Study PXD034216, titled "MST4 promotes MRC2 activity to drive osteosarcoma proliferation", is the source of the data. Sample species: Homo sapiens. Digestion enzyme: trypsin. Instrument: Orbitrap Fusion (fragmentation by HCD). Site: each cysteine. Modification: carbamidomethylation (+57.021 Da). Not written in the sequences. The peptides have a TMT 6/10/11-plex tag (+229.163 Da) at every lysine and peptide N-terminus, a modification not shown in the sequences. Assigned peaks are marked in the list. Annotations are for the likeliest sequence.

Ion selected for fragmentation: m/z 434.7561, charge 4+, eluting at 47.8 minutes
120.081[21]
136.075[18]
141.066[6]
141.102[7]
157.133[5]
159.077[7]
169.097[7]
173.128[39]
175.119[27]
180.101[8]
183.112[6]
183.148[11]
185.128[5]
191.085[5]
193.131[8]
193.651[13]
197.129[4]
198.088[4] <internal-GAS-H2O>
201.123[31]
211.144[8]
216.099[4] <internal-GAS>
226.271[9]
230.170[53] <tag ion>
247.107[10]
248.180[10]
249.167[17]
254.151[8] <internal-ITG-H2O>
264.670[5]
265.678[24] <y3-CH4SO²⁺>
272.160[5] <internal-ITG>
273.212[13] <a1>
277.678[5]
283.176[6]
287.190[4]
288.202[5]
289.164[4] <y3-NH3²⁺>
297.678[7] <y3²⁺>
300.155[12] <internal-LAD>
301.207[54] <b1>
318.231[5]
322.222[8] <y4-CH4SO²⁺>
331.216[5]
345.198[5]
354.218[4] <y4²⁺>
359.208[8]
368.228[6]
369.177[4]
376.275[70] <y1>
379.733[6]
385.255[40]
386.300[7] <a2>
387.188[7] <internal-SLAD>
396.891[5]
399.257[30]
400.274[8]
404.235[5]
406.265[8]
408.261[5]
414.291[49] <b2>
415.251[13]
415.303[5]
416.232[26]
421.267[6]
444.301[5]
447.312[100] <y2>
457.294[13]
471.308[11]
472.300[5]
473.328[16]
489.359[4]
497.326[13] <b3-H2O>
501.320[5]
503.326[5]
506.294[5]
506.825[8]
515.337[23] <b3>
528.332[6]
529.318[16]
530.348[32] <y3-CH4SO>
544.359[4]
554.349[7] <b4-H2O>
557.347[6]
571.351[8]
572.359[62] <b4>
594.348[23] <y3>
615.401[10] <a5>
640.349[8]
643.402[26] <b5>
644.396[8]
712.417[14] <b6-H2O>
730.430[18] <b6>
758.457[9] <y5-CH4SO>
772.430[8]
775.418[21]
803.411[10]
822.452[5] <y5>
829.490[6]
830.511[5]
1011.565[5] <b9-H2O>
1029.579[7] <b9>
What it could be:
#1 AITGASLADIM[Oxidation]AK, 99%
Modified residues: oxidation on M11
Monoisotopic mass: 1734.9956 Da
Error: -0.1 ppm
Matched intensity: 50%
Bond coverage: 11 of 12
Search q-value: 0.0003
Protein match: Large ribosomal subunit protein eL24 (RPL24, P83731)
Location: 81-93
Precursor neutral mass: 1734.995 Da